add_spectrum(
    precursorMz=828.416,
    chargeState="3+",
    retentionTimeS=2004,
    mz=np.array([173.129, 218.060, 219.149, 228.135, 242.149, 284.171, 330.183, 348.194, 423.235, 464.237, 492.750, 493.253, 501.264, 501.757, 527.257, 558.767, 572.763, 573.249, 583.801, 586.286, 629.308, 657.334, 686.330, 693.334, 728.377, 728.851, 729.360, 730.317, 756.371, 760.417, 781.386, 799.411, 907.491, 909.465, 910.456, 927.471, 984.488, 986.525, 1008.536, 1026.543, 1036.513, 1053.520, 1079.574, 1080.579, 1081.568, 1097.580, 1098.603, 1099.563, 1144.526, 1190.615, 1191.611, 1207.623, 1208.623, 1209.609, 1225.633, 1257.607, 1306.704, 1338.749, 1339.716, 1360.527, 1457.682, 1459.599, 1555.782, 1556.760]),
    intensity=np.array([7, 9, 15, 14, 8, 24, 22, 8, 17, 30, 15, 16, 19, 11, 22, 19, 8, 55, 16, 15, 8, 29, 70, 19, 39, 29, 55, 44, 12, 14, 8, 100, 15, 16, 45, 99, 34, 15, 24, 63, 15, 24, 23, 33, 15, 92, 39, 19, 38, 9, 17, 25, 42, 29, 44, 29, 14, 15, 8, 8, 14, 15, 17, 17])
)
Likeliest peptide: TALHYAAAQGC[Carbamidomethyl]LQAVQILC[Carbamidomethyl]EHK at M+1
Confidence: very likely, 90%
Alternative assignments: none in contention
Calculated monoisotopic mass: 2481.2257 Da; Backbone bonds with an ion: 14 of 21; Protein: Ankycorbin (RAI14, Q9P0K7); Species: Homo sapiens; Stretches of unproven order: T1-H4, Y5-A6, Q16-I17, C19-E20, H21-K22
Marked peaks: 218.06 internal GC[Carbamidomethyl], 228.14 internal VQ, 242.15 internal LQ, 284.17 y2, 423.24 b4, 464.24 b9^2, 492.75 b10^2, 493.25 b10^2+i, 572.76 b11^2, 573.25 y4, 629.31 b12^2, 657.33 b6, 686.33 y5, 693.33 b13^2, 728.38 b7, 728.85 b14^2, 781.39 b8-H2O, 799.41 b8, 909.47 b9-H2O, 910.46 b9-NH3, 927.47 b9, 984.49 b10, 1008.54 y8-H2O, 1026.54 y8, 1079.57 y9-H2O, 1080.58 y9-H2O+i, 1097.58 y9, 1144.53 b11, 1207.62 y10-H2O, 1208.62 y10-NH3, 1225.63 y10, 1257.61 b12, 1555.78 b15

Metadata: Sample from Homo sapiens. Sample conditions: run type: fraction series; strain: Hep3B; material: cells; health: hepatocellular carcinoma; method: Q Exactive, data-dependent LC-MS/MS; fraction: fraction 14. Fragmentation | HCD.